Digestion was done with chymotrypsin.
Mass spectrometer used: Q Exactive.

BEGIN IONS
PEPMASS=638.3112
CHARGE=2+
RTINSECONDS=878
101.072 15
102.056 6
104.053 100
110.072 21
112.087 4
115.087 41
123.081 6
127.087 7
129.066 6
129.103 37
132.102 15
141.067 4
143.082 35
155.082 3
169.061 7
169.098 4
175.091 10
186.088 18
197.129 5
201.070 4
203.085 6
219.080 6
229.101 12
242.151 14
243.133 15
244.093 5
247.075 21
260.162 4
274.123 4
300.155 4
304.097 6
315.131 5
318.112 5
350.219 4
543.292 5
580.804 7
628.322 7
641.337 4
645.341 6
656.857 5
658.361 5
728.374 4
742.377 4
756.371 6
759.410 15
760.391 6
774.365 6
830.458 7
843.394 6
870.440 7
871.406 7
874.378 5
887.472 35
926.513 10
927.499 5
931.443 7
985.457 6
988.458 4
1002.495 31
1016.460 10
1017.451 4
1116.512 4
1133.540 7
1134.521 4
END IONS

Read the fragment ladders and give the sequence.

Given a precursor m/z of 638.3112 and a charge of 2+, the neutral mass equals 1274.608 Da.

y-ion ladder, read starting at the C-terminus, from H2O plus a proton (19.018):
y1 132.102: +113.084 = L/I
y2 260.162: +128.060 = Q
y(n) 658.361: +398.199 = residues left unassigned
y(n) 759.410: +101.049 = T
y(n) 830.458: +71.048 = A
y(n) 887.472: +57.014 = G
y(n) 1002.495: +115.023 = D
y(n) 1133.540: +131.045 = M
MH+ - last y ion: 142.08 = perhaps A + A

With a proton (1.007) as the starting point, the b ladder from the N-terminus reads:
b2 143.082: +142.075 = perhaps A + A
b3 274.123: +131.041 = M
b(n) 774.365: +500.242 = residues left unassigned
b(n) 1016.460: +242.095 = a gap consistent with N + Q
Taking water and the last b ion from MH+ leaves 241.14 = a gap consistent with L/I + Q

The complement of y 658.361 lies 156.10 from b 774.365: R

So far the sequence reads {142.075}MDGATR{242.095}QL, with masses in place of the unread parts. Read L as L or I.

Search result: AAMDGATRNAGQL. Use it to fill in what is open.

142.075 Da is AA, whose residues add up to 142.074.
242.095 Da is NAG, whose residues add up to 242.102.
Its calculated mass is 1274.604 Da, and the precursor gives 1274.608.

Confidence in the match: very strong, 99%
Annotated peaks: 101.072 (imm(Q)), 104.053 (imm(M)), 112.087 (imm(R-NH3)), 115.087 (a2), 129.066 (int GA), 132.102 (y1), 143.082 (b2), 175.091 (int AM-CO), 186.088 (int NA), 203.085 (int AM), 219.080 (int MD-CO), 242.151 (y2-H2O), 243.133 (y2-NH3), 244.093 (int DGA), 247.075 (int MD), 260.162 (y2), 274.123 (b3), 300.155 (y3-NH3), 304.097 (int MDG), 318.112 (int AMD), 641.337 (y6-NH3), 658.361 (y6), 742.377 (y7-NH3), 759.410 (y7), 774.365 (b8), 830.458 (y8), 870.440 (y9-NH3), 887.472 (y9), 988.458 (a11), 1002.495 (y10), 1016.460 (b11), 1116.512 (y11-NH3), 1133.540 (y11)